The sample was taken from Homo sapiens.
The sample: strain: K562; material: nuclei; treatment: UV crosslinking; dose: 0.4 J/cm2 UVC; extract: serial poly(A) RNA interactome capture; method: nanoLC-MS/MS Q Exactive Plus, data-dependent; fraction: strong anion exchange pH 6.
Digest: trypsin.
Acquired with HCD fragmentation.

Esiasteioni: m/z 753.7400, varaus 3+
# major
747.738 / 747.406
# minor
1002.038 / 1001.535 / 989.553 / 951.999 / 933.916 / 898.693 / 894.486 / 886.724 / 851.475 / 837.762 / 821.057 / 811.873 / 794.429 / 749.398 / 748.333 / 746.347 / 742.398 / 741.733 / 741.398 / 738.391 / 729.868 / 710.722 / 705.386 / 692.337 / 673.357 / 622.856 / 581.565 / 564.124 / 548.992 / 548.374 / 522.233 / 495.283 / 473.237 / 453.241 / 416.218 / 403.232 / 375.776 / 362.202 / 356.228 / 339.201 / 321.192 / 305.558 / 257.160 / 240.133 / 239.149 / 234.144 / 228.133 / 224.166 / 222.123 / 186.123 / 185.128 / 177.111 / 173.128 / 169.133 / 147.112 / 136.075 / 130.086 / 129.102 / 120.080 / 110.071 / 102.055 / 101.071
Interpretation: QKVDSLLENLEKIEKEQSK with an M+1 precursor [fairly confident, 85%]
Modified residues: none | Formula: C97H168N26O35 | Calculated mass: 2257.2165 Da | Observed mass: 2258.198 Da (M+1 peak) | Residues the ladder does not order: S5-L6, L7-E11, K12-E16
Labelled peaks: {"y1": 147.11, "y2": 234.14, "y3": 362.20, "y8": 989.55, "y8^2": 495.28, "y13^2": 794.43, "y15^2": 894.49, "y16^2": 952.00, "y17^2": 1001.54, "y18^3": 710.72, "b2": 257.16, "b3": 356.23, "y1-H2O": 129.10, "y1-NH3": 130.09, "y4-H2O": 473.24, "b2-H2O": 239.15, "b2-NH3": 240.13, "b2-H2O^2": 120.08, "b3-NH3": 339.20, "b4-H2O": 453.24, "a1": 101.07, "precursor-H2O^3": 747.41, "precursor-NH3^3": 747.74, "int NL": 228.13, "immonium E": 102.06, "y17^2 13C": 1002.04}